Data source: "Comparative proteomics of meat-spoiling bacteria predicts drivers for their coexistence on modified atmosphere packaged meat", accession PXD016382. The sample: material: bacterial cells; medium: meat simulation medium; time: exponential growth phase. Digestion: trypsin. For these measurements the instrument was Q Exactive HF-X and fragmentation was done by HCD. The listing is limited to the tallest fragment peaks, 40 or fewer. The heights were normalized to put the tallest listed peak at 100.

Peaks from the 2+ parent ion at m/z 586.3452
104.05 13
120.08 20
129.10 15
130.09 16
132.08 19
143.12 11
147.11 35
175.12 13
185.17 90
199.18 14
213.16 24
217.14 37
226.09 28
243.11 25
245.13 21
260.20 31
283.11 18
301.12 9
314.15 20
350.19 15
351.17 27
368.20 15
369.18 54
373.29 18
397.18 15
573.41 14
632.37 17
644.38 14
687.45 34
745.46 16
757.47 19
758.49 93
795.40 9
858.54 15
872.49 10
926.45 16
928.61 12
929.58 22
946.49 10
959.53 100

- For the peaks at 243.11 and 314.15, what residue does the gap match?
  The step is 71.04; alanine (A) has residue mass 71.04 and matches it.

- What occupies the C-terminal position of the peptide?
  Residue: lysine (K).

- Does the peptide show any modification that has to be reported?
  None.

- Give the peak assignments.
  147.11 y1 +K, 260.20 y2 +L, 632.37 y6, 745.46 y7 +L, 858.54 y8 +L, 929.58 y9 +A, 243.11 b2 +NQ, 314.15 b3 +A, 129.10 y1-H2O, 130.09 y1-NH3, 226.09 b2-NH3

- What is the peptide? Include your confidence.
  NQALLSLGDLK
Probability correct: 99%
Not ruled out: n/a

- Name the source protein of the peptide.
  Bacterial membrane protein YfhO (CKN69_00060, A0A7Z8D0X4, Carnobacterium divergens), residues 681 to 691.